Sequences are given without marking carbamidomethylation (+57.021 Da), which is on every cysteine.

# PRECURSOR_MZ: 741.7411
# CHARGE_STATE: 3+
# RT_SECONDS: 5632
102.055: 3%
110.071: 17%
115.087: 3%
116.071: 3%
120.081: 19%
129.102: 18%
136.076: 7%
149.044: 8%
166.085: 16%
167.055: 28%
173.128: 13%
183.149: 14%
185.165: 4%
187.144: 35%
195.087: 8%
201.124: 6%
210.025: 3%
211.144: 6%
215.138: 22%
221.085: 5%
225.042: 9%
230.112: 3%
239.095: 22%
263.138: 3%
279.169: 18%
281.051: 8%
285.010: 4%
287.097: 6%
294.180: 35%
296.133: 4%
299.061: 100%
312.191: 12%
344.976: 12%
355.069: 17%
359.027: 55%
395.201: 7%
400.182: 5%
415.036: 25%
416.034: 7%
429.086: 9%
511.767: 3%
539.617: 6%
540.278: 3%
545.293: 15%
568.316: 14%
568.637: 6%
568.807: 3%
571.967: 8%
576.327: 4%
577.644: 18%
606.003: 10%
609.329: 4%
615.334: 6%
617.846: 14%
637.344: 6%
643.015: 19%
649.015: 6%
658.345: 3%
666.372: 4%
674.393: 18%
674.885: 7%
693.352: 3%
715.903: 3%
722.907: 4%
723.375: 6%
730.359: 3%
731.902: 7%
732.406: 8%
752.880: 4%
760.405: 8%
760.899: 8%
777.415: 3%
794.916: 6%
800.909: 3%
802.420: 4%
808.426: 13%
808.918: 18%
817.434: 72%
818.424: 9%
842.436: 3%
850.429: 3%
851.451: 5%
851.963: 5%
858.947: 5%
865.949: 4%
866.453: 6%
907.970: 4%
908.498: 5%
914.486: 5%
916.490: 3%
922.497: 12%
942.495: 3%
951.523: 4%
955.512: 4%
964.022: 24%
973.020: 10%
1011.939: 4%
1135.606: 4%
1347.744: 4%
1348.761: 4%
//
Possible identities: {"HGTVKAENGKLVIN[Deamidated]GNPITIF": 0.85}
PTMs: deamidation on N14
Formula: C100H163N27O30
Calculated mass: 2222.2059 Da
Precursor error: -2.0 ppm
Matched intensity: 38%
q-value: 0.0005
Protein: Glyceraldehyde-3-phosphate dehydrogenase (GAPDH, P04406)
Residues: 57-77
Protein's organism: Homo sapiens
Measured neutral mass: 2222.201 Da
Marked peaks:
817.434	b16^2
294.180	internal-PIT-18
964.022	b19-18^2
120.081	Imm-F
279.169	y2
808.918	b16-17^2
674.393	b13^2
110.071	Imm-H
166.085	y1
568.316	b11^2
617.846	b12^2
808.426	b16-18^2
312.191	internal-PIT
922.497	b18^2
973.020	b19^2
732.406	b14^2+i
195.087	b2
760.405	b15^2
395.201	b4
731.902	b14^2
723.375	b7
287.097	internal-N[Deamidated]GN
866.453	b17^2+i
400.182	internal-IN[Deamidated]GN
865.949	b17^2
722.907	b14-18^2
1135.606	b11
609.329	b12-17^2
296.133	b3
576.327	b6-18
511.767	b10^2
842.436	y16-17^2
102.055	Imm-E

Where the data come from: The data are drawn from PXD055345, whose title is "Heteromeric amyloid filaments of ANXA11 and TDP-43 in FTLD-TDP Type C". The sample was sourced from Homo sapiens. Sample conditions: material: prefrontal cortex, sarkosyl-insoluble filament extract; clinical group: FTLD-TDP type C; extract: sarkosyl-insoluble, chymotrypsin digest; fraction: 5. enzyme=chymotrypsin. Measured on Q Exactive Plus (HCD).